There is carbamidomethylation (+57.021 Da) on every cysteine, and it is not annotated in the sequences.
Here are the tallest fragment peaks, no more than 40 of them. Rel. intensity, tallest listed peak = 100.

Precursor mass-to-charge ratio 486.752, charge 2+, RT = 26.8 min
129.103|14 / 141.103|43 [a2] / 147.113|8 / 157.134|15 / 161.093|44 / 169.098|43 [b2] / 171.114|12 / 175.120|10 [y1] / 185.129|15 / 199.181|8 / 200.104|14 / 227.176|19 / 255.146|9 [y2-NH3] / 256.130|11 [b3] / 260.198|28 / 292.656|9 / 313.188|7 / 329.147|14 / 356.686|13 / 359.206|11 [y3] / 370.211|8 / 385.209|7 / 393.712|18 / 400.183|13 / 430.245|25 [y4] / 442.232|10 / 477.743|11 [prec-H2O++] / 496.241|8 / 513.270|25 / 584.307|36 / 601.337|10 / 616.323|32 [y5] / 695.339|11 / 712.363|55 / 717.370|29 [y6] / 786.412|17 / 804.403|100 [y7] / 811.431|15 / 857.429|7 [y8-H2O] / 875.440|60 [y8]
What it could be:
* PASTWASPR (prob. 0.99)
Modifications: none
Monoisotopic mass: 971.4825 Da
Cleavages seen: 7 of 8
From protein: Rhophilin-1 (RHPN1, Q8TCX5)
Taxon: Homo sapiens
Precursor neutral mass: 971.489 Da
Order not fixed by the main ion series: S7-P8

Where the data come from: This one is from Homo sapiens. The spectra were recorded with HCD fragmentation.